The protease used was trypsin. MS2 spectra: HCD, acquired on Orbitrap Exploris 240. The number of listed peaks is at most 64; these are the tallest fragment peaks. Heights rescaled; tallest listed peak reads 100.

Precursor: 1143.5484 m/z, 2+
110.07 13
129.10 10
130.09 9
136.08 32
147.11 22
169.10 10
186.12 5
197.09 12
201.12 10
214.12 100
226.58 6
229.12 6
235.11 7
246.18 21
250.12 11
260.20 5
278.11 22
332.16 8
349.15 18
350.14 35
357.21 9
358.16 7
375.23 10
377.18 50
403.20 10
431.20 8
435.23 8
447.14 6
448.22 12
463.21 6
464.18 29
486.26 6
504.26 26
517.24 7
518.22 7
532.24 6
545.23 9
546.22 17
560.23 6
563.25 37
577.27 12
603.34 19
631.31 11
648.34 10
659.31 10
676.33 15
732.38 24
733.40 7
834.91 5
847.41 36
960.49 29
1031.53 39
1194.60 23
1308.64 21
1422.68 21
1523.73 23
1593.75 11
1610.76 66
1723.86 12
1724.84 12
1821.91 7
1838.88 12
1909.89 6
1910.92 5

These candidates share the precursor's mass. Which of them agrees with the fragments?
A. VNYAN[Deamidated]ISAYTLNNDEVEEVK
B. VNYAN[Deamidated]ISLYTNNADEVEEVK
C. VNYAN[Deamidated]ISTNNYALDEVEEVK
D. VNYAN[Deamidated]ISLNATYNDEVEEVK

Choice C, VNYAN[Deamidated]ISTNNYALDEVEEVK. How many b and y ions does each candidate match? 17 for A, 17 for B, 20 for C and 17 for D.

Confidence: very strong
Ion assignments: {"y1-18": 129.10, "y1-17": 130.09, "imm(Y)": 136.08, "y1": 147.11, "a2": 186.12, "b2-17": 197.09, "IS internal": 201.12, "b2": 214.12, "N[Deamidated]I internal": 229.12, "YA internal": 235.11, "y2": 246.18, "NY-28 internal": 250.12, "NY internal": 278.11, "NYA internal": 349.15, "YAN[Deamidated] internal": 350.14, "y3-18": 357.21, "LDE internal": 358.16, "y3": 375.23, "b3": 377.18, "b4-17": 431.20, "b4": 448.22, "NYAN[Deamidated] internal": 464.18, "y4-18": 486.26, "y4": 504.26, "b5-18": 545.23, "b5-17": 546.22, "b5": 563.25, "y5": 603.34, "a6": 648.34, "b6-17": 659.31, "b6": 676.33, "y6": 732.38, "y7": 847.41, "y8": 960.49, "y9": 1031.53, "y10": 1194.60, "y11": 1308.64, "y12": 1422.68, "y13": 1523.73, "y14-17": 1593.75, "y14": 1610.76, "y16": 1838.88}